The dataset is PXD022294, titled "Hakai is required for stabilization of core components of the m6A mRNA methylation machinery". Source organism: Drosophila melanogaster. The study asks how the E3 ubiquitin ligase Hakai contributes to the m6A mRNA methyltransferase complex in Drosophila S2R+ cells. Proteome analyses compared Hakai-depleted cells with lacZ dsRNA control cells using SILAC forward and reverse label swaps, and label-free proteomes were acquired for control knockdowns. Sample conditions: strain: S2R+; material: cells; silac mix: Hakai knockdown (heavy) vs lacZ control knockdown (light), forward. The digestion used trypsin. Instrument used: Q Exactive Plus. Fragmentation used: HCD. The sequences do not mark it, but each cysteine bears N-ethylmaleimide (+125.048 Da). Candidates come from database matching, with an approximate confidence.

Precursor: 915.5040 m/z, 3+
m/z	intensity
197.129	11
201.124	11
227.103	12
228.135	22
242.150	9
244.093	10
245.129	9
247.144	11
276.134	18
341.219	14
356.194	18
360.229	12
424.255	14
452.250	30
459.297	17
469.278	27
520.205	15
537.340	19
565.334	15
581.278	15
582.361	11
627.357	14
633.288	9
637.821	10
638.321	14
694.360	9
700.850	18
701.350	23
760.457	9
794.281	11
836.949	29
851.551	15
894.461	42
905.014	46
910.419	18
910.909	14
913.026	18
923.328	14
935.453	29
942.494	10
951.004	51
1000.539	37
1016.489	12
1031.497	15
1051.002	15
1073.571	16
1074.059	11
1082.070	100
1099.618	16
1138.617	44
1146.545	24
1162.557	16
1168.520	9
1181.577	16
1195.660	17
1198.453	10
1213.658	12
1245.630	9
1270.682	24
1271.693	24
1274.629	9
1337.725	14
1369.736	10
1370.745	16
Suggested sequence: GALNLIYVLN(deam)GKLEQNQDIQSLATK
Match confidence: very likely
PTMs: deamidation on N10 | Formula: C121H202N32O40 | Calculated mass: 2743.4756 Da | Cleavages seen: 10 of 24 | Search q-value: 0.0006 | Measured neutral mass: 2743.490 Da
Labelled peaks: 1082.070 y_19^2, 951.004 y_17^2, 1138.617 y_20^2, 894.461 y_16^2, 1000.539 y_18^2, 452.250 b_5-NH3, 836.949 y_15^2, 469.278 b_5, 356.194 b_4, 565.334 b_6-NH3, 341.219 LNL internal, 1213.658 b_22^2, 582.361 b_6, 942.494 y_17-NH3^2, 242.150 b_3, 760.457 y_7